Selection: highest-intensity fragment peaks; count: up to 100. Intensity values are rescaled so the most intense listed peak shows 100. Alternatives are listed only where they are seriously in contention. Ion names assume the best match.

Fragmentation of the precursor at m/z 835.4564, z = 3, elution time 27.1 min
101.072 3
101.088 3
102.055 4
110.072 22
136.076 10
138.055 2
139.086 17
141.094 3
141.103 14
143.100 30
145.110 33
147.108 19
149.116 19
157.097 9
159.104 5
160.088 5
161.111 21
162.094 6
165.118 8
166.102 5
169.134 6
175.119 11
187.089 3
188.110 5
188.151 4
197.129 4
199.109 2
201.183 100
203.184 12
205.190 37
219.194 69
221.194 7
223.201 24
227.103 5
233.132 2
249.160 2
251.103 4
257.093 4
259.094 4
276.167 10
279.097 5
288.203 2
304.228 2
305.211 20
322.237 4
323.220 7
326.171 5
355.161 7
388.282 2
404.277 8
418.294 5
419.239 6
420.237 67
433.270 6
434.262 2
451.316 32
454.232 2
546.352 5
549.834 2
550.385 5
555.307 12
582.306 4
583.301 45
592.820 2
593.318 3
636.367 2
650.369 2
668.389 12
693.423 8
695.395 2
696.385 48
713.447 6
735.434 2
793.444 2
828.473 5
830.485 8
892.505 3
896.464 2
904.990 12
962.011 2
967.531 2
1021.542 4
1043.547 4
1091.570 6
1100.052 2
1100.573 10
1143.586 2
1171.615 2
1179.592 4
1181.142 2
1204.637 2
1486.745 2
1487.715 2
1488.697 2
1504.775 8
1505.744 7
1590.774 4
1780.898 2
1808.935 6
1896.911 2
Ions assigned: [(101.07, "imm. Q"), (102.06, "imm. E"), (136.08, "imm. Y"), (305.21, "cleaved tag"), (326.17, "internal PVE"), (420.24, "b1+"), (451.32, "y1+"), (550.39, "y2+"), (555.31, "a2+"), (583.30, "b2+"), (668.39, "a3+"), (696.39, "b3+"), (713.45, "y3+"), (793.44, "b4+"), (828.47, "y4+"), (892.51, "b5+"), (904.99, "y12++"), (1021.54, "b6+")]
Peptide: [iTRAQ8plex]-DYIPVEQEELRDYVK[iTRAQ8plex]
How sure: almost certain
Chemical formula: C99[13C]14H178N26[15N]2O35; Precursor mass error: +2.2 ppm; Cleavages seen: 10 of 14; From protein: Cytoplasmic dynein 1 heavy chain 1 (A0A3Q1GM75); Location: 2870-2884; Neutral mass: 2503.347 Da; Residues whose order the peaks leave open: Q7-R11

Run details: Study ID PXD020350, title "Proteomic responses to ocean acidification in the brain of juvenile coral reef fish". Biological source: Acanthochromis polyacanthus. Digestion enzyme: trypsin. Tandem mass spectra were obtained on Q Exactive HF.